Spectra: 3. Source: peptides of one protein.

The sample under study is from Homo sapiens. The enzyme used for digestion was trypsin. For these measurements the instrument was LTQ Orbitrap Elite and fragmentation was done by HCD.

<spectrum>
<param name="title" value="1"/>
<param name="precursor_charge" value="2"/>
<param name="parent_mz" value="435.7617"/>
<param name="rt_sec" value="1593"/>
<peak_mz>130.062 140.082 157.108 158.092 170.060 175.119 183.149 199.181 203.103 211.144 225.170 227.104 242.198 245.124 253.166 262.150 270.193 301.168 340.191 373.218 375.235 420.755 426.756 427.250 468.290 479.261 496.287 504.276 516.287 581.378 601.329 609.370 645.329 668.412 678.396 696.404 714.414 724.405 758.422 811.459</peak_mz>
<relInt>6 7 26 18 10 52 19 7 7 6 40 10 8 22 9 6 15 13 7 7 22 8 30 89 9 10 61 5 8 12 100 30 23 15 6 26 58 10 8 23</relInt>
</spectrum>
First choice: RLPEISR
ID confidence: secure, 99%
Peak assignments: y5 = 601.33, p-17^2 = 427.25, b4 = 496.29, y6 = 714.41, y1 = 175.12, b5 = 609.37, p-18^2 = 426.76, b6 = 696.40, y1-18 = 157.11, y2-17 = 245.12, y3 = 375.24, int. LP-28 = 183.15, y1-17 = 158.09, a6 = 668.41, b2 = 270.19, y5^2 = 301.17, a5 = 581.38, b4-17 = 479.26, int. PE = 227.10, a4 = 468.29, b2-17 = 253.17, a2 = 242.20, b6-17^2 = 340.19, int. LP = 211.14, b6-18 = 678.40, y2 = 262.15, y4 = 504.28

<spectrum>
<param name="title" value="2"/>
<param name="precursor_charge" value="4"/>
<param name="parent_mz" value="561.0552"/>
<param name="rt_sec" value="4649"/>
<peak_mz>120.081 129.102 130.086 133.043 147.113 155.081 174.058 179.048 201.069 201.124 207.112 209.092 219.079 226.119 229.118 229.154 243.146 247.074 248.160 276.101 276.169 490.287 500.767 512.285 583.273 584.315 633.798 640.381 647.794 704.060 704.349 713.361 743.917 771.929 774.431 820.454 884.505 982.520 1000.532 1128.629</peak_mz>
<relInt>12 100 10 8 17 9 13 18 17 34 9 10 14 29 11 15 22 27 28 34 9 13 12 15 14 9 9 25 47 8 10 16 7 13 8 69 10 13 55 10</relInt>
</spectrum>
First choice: MDINKPGPLFKPENGLLETK
ID confidence: secure, 99%
Peak assignments: y1-18 = 129.10, y15^2 = 820.45, y9 = 1000.53, y2 = 248.16, b2 = 247.07, int. PGPLFK = 640.38, y1 = 147.11, int. PGPLF = 512.29, a2 = 219.08, y4 = 490.29, y14^2 = 771.93, y9-18 = 982.52, y9^2 = 500.77, imm(F) = 120.08, y1-17 = 130.09, y16^2 = 884.51, y10 = 1128.63, y7 = 774.43, y19^3 = 704.06

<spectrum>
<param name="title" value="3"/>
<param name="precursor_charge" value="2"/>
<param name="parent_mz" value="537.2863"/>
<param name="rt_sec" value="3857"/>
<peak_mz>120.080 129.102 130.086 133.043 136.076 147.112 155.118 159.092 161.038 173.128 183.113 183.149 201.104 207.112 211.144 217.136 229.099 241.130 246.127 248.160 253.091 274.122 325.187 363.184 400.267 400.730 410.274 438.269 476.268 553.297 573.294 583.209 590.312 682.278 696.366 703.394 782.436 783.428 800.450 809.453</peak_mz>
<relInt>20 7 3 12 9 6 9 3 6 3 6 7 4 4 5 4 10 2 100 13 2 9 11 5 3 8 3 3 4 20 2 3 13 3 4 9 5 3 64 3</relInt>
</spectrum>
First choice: C(+57.02)LPLNLDTK
ID confidence: secure, 99%
Peak assignments: a2 = 246.13, y7 = 800.45, int. PLNLD = 553.30, y5 = 590.31, y2 = 248.16, a1 = 133.04, int. PLN = 325.19, y6 = 703.39, b2 = 274.12, y7^2 = 400.73, int. LP-28 = 183.15, y1-18 = 129.10, y1 = 147.11, y7-18 = 782.44, int. LP = 211.14, y3 = 363.18, y4 = 476.27, y1-17 = 130.09, y7-17 = 783.43, int. LPLN = 438.27, y5-17 = 573.29

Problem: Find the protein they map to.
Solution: Vitamin K-dependent protein S (PROS1, P07225).

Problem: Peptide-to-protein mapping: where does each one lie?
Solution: CLPLNLDTK (288-296), RLPEISR (316-322), MDINKPGPLFKPENGLLETK (405-424).

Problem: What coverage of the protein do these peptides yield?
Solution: The peptides include 36 of the 676 residues of the protein (5%).